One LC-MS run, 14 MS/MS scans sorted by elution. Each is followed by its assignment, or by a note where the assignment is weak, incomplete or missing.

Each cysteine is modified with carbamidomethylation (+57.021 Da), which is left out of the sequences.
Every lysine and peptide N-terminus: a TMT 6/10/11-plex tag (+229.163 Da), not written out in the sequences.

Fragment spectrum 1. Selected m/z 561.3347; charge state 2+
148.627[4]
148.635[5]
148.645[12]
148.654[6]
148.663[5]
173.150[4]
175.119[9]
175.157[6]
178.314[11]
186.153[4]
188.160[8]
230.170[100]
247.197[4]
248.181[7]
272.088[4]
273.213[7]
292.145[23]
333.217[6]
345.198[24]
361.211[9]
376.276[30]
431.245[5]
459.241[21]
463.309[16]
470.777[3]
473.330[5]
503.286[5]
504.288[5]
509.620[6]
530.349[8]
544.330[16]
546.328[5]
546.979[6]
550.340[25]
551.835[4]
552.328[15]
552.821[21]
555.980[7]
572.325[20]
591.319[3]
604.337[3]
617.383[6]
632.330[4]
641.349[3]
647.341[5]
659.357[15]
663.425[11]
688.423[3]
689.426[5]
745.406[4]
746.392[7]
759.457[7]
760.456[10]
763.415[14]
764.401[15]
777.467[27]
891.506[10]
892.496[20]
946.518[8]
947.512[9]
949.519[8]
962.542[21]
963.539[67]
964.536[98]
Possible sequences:
#1 MAASGPK via the M+2 peak: 90%
Peaks accounted for: tag ion 230.170 | y1 376.276 | y6 M+1 760.456 | b1 361.211 | y3 530.349 | y6 759.457 | a1 333.217 | y4 617.383 | y2 473.330 | b3 M+1 504.288 | b3 503.286 | y5 M+1 689.426 | b5 647.341 | y5 688.423

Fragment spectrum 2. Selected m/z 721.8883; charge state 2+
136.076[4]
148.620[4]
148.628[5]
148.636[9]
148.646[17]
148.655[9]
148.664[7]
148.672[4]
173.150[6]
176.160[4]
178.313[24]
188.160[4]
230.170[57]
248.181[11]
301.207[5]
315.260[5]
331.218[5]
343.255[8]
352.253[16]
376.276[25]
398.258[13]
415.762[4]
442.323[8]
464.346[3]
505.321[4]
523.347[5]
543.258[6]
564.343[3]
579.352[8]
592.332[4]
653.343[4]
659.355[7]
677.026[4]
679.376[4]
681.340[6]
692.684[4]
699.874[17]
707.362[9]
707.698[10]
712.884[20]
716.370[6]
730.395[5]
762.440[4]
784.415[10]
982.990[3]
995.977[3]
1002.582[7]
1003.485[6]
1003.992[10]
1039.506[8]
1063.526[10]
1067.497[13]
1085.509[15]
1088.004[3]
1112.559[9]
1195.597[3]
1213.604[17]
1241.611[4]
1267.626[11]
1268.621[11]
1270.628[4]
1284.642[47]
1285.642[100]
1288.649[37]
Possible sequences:
#1 TAQEAWEK with a sodium ion in place of a proton (+21.982 Da) (unlocalised): 35%
Peaks accounted for: tag ion 230.170 | y1 376.276 | p-H2O++ 712.884 | b7 1067.497 | y4 784.415 | y7 1112.559 | a7 1039.506 | b4 659.355 | b5 730.395 | b1 331.218

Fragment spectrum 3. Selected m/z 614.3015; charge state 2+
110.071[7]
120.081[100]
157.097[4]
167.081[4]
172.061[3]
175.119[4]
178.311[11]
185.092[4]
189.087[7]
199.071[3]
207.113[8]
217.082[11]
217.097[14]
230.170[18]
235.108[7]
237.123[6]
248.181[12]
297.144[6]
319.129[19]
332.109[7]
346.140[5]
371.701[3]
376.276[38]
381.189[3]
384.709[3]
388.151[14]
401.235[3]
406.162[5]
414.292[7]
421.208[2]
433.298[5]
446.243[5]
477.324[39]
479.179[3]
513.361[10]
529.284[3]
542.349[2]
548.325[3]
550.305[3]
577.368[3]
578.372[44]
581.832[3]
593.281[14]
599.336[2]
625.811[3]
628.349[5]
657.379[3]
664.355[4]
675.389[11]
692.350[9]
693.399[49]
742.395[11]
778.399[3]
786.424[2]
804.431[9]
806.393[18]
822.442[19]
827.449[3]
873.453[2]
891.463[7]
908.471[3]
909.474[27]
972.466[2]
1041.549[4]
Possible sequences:
#1 SEM[+15.9949]VNPSFA via the M+1 peak: 55%
Peaks accounted for: immonium F 120.081 | b5 806.393 | tag ion 230.170 | b3 593.281 | b5-CH4SO 742.395 | b4 692.350 | y2 237.123 | b2 446.243 | b4-CH4SO 628.349 | a4 664.355 | a5 778.399 | b3-CH4SO 529.284 | b7-H2O 972.466 | y4 421.208

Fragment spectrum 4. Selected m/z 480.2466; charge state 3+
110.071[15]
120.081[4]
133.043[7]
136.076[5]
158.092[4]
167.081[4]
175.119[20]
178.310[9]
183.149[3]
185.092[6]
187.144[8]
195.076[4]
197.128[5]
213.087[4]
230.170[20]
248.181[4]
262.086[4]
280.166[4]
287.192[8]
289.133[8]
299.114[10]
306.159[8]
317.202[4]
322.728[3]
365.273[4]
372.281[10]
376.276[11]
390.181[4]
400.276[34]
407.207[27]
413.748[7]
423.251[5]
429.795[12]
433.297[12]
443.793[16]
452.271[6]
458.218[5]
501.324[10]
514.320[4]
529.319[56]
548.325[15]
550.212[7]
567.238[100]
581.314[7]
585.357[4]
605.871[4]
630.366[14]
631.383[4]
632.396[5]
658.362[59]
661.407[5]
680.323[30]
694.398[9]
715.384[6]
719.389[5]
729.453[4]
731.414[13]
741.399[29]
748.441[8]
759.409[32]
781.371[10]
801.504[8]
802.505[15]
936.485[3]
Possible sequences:
#1 GLEETLCTMR: 99%
Peaks accounted for: y4 567.238 | b4 658.362 | b3 529.319 | b2 400.276 | b5 759.409 | y5 680.323 | b5-H2O 741.399 | y3 407.207 | y1 175.119 | tag ion 230.170 | a4 630.366 | a5 731.414 | a2 372.281 | a3 501.324 | y6 781.371 | y2 306.159 | b1 287.192 | y2-NH3 289.133 | immonium C(cam) 133.043 | y4-NH3 550.212 | y1-NH3 158.092 | CT internal 262.086 | y3-NH3 390.181

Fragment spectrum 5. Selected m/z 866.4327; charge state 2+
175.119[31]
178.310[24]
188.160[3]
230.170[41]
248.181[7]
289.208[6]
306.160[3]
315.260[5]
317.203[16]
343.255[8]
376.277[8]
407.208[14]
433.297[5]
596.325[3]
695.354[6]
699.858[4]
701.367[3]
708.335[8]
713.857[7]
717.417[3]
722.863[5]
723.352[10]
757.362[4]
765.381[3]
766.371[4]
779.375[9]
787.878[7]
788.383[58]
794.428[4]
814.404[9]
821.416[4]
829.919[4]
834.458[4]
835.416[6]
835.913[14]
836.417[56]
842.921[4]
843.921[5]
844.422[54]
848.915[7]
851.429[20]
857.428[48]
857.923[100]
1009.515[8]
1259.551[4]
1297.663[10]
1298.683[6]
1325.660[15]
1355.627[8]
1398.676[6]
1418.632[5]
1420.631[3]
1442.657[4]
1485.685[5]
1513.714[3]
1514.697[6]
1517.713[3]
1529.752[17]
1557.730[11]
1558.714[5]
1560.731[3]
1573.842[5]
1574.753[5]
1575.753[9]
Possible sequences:
#1 SPTGEVIFGGETMR plus a sodium ion in place of a proton (+21.982 Da), site not determined: 40%
Peaks accounted for: p-NH3++ 857.923 | p-H2O++ 857.428 | tag ion 230.170 | y1 175.119 | b1 317.203 | b11 1325.660 | y3 407.208 | b5 723.352 | a11 1297.663 | y9 1009.515 | y13++ 708.335 | a5 695.354 | a1 289.208 | y2 306.160

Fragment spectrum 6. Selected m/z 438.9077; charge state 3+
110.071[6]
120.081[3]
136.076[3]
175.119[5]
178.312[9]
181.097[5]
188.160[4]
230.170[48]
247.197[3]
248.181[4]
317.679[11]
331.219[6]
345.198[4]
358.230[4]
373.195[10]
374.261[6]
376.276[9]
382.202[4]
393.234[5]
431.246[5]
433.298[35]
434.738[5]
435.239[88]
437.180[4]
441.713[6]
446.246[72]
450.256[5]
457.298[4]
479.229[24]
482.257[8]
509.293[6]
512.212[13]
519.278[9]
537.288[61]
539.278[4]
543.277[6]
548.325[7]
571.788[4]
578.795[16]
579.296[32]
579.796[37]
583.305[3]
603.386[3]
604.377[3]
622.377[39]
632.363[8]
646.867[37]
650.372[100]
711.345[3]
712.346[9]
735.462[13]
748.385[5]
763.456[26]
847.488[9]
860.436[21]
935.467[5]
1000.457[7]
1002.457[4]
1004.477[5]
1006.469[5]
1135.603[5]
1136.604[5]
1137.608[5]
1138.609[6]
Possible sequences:
#1 TDWLDGK and a sodium ion in place of a proton (+21.982 Da), position not fixed by the fragments: 90%
Peaks accounted for: y5++ 435.239 | b2 446.246 | tag ion 230.170 | y2 433.298 | y1 376.276 | b1 331.219 | WLD[+21.9819] internal 437.180

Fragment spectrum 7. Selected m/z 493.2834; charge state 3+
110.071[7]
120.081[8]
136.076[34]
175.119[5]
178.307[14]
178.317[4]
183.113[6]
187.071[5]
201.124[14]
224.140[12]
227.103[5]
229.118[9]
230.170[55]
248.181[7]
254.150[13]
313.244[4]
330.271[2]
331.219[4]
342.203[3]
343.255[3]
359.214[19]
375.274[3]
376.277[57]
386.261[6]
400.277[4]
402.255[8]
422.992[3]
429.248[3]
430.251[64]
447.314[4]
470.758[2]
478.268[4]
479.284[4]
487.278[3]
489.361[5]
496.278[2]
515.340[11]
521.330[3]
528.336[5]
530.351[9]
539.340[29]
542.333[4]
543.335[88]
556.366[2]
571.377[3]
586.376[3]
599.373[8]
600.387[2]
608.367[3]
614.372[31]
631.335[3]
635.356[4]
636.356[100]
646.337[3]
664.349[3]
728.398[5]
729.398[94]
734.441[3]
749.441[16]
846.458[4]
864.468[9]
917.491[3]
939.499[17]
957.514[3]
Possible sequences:
#1 EALADLD[-18.0106]YK: 90%
Peaks accounted for: y3 636.356 | b5 729.398 | b3 543.335 | b2 430.251 | y1 376.277 | tag ion 230.170 | immonium Y 136.076 | b4 614.372 | y2 539.340 | b1 359.214 | b7 939.499 | y4 749.441 | DL-CO internal 201.124 | a3 515.340 | y5 864.468 | DL internal 229.118 | a2 402.255 | AD internal 187.071 | y5-H2O 846.458 | a1 331.219 | y2-H2O 521.330 | p-H2O+++ 487.278 | a4 586.376 | y6-H2O 917.491

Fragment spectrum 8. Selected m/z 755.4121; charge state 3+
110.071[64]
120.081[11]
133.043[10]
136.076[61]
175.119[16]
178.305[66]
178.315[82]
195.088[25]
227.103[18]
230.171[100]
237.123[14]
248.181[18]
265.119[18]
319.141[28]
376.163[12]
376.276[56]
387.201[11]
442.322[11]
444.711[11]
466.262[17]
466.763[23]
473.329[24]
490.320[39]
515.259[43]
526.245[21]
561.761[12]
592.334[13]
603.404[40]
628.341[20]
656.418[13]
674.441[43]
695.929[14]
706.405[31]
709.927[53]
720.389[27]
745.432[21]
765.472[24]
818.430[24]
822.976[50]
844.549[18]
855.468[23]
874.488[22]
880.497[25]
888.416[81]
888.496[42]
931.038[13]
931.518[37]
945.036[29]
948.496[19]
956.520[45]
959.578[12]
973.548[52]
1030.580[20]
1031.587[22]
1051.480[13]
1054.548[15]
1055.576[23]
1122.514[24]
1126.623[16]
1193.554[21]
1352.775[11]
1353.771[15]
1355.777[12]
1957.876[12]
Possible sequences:
#1 VIM[+15.9949]DNLVCNN[+0.9840]GLALNK via the M+1 peak: 90%
Peaks accounted for: tag ion 230.171 | y1 376.276 | y4 674.441 | y3 603.404 | y2 490.320 | b6 931.518 | b5 818.430 | b7 M+1 1031.587 | b7 1030.580 | y6 844.549 | y7 959.578 | b2 442.322 | immonium C(cam) 133.043

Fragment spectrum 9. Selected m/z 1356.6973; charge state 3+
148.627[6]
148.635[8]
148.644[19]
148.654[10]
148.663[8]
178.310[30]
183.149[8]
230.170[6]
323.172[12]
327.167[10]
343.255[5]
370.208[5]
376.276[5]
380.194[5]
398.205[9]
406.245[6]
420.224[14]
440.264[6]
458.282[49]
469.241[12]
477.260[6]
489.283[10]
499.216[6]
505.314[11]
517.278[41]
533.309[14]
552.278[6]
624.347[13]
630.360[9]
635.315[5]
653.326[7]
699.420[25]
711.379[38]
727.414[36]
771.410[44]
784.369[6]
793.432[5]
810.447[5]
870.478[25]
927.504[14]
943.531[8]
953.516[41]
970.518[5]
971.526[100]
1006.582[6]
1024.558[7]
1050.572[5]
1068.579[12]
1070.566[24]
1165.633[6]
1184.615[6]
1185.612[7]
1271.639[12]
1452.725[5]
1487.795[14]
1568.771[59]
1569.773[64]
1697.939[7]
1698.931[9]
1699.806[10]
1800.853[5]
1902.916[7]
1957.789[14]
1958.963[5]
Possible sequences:
#1 LDPTDVTPPPPQPIPTGAAATTMPAESNPYVSPSPAPR via the M+1 peak: 99%
Peaks accounted for: b7 971.526 | y15 M+1 1569.773 | y15 1568.771 | b2 458.282 | b5 771.410 | PPPPQ internal 517.278 | b7-H2O 953.516 | y7 711.379 | b6 870.478 | y10 1070.566 | PPQPI internal 533.309 | b12 1487.795 | PPPQ internal 420.224 | y6 624.347 | y12 1271.639 | PTGAAA internal 469.241 | b8 1068.579 | PPQ internal 323.172 | PTGA internal 327.167 | y16 1699.806 | b14 M+1 1698.931 | PTGAA internal 398.205 | PPPQPI internal 630.360 | a7 943.531 | b14 1697.939 | y11 M+1 1185.612 | y4 440.264 | PAESN internal 499.216 | b9 1165.633 | tag ion 230.170 | y11 1184.615 | b8-H2O 1050.572 | b1 343.255 | y8 810.447 | y17 1800.853

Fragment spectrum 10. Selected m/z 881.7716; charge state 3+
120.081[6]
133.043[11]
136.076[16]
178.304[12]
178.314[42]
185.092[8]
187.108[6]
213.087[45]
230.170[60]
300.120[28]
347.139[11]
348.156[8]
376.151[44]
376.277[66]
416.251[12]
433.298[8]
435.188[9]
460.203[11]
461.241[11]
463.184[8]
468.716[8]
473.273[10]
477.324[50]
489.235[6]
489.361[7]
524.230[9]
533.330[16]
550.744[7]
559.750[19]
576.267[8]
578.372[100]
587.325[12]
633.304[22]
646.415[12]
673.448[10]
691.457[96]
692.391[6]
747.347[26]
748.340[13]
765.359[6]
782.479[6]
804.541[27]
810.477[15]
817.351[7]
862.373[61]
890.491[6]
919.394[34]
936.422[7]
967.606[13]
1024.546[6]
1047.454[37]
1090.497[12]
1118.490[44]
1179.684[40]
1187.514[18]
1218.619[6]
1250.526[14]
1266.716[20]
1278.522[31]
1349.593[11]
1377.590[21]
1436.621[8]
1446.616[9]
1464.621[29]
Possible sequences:
#1 WGCNN[+0.9840]GQACVSPDYILTTK: 95%
Peaks accounted for: y3 578.372 | y4 691.457 | y1 376.277 | b5 862.373 | tag ion 230.170 | y2 477.324 | PD internal 213.087 | PDY internal 376.151 | b8 1118.490 | y8 1179.684 | b7 1047.454 | b6 919.394 | b9 1278.522 | b11 1464.621 | SPD internal 300.120 | y5 804.541 | b4 747.347 | b3 633.304 | b10 1377.590 | y9 1266.716 | immonium Y 136.076 | a9 1250.526 | y6 967.606 | a8 1090.497 | b1 416.251 | a10 1349.593 | CVS internal 347.139 | immonium C(cam) 133.043 | y4-H2O 673.448 | b2 473.273 | b11-H2O 1446.616 | SP internal 185.092 | SPDY internal 463.184 | a11 1436.621 | PDYI internal 489.235 | VS internal 187.108

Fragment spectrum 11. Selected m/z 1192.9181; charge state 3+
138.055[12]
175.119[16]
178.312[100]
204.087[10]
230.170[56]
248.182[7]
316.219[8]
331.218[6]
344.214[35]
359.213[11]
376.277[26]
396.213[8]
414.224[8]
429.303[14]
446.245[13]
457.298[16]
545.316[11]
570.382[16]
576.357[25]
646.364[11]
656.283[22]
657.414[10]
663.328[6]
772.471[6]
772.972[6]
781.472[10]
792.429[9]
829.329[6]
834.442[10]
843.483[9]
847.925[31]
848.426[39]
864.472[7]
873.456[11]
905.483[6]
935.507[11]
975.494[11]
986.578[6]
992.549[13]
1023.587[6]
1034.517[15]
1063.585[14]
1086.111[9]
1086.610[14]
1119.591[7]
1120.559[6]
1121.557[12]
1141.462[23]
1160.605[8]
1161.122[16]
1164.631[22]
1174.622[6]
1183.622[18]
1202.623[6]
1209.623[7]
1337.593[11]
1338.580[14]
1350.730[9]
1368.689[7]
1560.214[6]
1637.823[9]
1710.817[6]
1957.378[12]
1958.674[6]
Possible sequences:
#1 NILSGETSTFLEDEDKPVPSEGDSCSFR via the M+2 peak: 90%
Peaks accounted for: tag ion 230.170 | y13++ M+1 848.426 | b1 344.214 | y13++ 847.925 | y10 1141.462 | y5 656.283 | b2 457.298 | y1 175.119 | b3 570.382 | a2 429.303 | y12 1337.593 | b4 657.414 | b6 843.483 | a1 316.219 | b16++ 1119.591

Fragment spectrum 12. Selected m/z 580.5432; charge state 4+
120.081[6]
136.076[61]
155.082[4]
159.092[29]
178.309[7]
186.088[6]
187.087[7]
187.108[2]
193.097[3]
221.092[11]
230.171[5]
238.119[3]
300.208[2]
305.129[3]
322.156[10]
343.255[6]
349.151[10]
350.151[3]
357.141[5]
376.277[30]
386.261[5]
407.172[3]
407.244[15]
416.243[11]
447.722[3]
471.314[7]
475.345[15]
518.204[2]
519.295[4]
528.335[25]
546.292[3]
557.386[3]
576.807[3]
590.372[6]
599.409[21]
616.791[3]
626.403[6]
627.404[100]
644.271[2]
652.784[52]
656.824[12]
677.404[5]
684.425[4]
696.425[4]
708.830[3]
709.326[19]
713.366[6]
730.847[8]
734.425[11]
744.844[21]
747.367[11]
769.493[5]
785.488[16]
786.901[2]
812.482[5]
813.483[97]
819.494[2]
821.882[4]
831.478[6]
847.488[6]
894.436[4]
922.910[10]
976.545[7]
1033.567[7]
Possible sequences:
#1 GVCSNFLCDLAPGSDVK with a sodium ion in place of a proton (+21.982 Da); the site is not settled: 90%
Peaks accounted for: y1 376.277 | y2 475.345 | y10++ 656.824 | y6++ 416.243 | b5 747.367 | y5 734.425 | SNF internal 349.151 | y11++ 713.366 | y3 590.372 | immonium F 120.081 | y6 831.478 | tag ion 230.171 | y4 677.404 | b2 386.261 | PGSD internal 357.141 | b6 894.436 | b3 546.292 | y9++ 576.807 | y12++ 786.901

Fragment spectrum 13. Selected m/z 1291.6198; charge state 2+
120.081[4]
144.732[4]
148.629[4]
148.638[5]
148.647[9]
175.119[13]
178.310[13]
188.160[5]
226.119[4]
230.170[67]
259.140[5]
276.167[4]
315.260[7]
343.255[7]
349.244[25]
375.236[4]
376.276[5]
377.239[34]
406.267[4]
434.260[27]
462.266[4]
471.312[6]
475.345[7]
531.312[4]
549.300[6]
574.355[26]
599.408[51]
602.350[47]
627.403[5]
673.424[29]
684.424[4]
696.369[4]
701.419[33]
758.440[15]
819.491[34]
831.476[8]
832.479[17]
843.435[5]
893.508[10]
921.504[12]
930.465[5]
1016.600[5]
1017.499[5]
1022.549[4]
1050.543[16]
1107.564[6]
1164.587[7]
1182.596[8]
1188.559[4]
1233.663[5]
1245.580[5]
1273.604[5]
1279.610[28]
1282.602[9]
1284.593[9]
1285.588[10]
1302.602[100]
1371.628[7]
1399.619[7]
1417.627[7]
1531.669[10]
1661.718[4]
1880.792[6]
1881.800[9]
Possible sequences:
#1 FGPAVGYEGGN[+0.9840]GGGNSSFFSSVTR via the M+1 peak: 90%
Peaks accounted for: y13 1302.602 | tag ion 230.170 | b4 602.350 | b1 377.239 | b5 701.419 | a5 673.424 | b11 1279.610 | b2 434.260 | a4 574.355 | a1 349.244 | b8 1050.543 | b6 758.440 | y1 175.119 | b7 921.504 | y16 1531.669 | a7 893.508 | y13-NH3 1285.588 | y19 M+1 1881.800 | y13-H2O 1284.593 | p-NH3++ 1282.602 | y14-H2O 1399.619 | y14 1417.627 | b10 1164.587 | y19 1880.792 | y5 549.300 | b9 1107.564 | y2-NH3 259.140 | y7 843.435 | y8 930.465 | y12 1245.580 | y9 1017.499 | b3 531.312 | GPA internal 226.119 | immonium F 120.081 | y6 696.369 | a2 406.267 | y4 462.266 | a8 1022.549 | y3 375.236 | y2 276.167 | y11 1188.559

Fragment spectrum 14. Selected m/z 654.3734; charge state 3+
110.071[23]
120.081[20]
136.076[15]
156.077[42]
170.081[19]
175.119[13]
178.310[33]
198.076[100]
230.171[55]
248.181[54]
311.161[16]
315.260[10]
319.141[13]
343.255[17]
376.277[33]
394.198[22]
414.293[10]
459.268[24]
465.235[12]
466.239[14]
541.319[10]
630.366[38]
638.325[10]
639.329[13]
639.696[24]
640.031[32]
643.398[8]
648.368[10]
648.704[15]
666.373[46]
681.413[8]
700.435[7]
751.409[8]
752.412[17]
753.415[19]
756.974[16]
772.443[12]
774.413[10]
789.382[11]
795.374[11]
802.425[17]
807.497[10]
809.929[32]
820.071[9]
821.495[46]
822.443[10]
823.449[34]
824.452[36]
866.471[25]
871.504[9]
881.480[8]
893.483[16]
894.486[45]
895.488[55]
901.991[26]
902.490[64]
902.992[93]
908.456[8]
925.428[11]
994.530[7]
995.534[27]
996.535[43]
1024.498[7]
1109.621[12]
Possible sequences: unidentified

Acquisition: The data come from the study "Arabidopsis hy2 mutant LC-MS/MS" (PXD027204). The sample was obtained from Arabidopsis thaliana. Proteins were subjected to digestion with trypsin. Data were collected with HCD fragmentation on Orbitrap Fusion Lumos.